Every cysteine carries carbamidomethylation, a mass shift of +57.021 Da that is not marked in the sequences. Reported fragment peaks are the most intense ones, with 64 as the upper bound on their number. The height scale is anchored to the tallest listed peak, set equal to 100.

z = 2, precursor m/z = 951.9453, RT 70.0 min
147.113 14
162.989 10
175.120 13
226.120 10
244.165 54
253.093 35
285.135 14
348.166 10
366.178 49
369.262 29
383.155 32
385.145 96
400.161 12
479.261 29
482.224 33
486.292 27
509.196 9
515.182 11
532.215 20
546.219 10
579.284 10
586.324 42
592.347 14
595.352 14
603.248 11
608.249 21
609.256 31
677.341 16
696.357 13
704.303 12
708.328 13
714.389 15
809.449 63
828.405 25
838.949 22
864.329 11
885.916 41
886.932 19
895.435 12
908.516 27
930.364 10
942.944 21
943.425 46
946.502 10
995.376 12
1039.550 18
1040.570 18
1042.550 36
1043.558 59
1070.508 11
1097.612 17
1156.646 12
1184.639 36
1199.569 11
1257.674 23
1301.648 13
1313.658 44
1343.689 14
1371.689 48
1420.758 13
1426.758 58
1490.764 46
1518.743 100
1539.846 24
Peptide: LVRPEVDVMCTAFHDN
Certainty: almost certain, 99%
Other contenders: none
Modifications: only the fixed ones
Calculated monoisotopic mass: 1901.8764 Da
Precursor mass error: -0.2 ppm
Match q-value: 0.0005
Protein match: Albumin (ALB, P02768)
Residues: 139-154
Taxon: Homo sapiens
Precursor neutral mass: 1901.876 Da
Peptide ends: one end was not made by the enzyme
Fragment annotation: 369.262 is b3; 385.145 is y3; 400.161 is FHD internal; 515.182 is y4-NH3; 532.215 is y4; 595.352 is b5; 603.248 is y5; 677.341 is b12-H2O(2+); 704.303 is y6; 809.449 is b7; 828.405 is b14(2+); 864.329 is y7; 885.916 is b15(2+); 908.516 is b8; 942.944 is prec-H2O(2+); 943.425 is prec-NH3(2+); 995.376 is y8; 1039.550 is b9; 1199.569 is b10; 1371.689 is b12; 1518.743 is b13

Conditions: organism=Homo sapiens. Wound fluid proteins separated by gel; gel regions excised, reduced, alkylated, in-gel trypsin digested; retention time peptide standards spiked; nano-LC with trap column, 90 min gradient; Q Exactive HF data-dependent acquisition, label-free. Experimental condition: material: wound fluid; clinical group: fingertip amputation wound; treatment: silicone finger cap. The peptides come from proteins digested with trypsin. Source instrument: Q Exactive HF.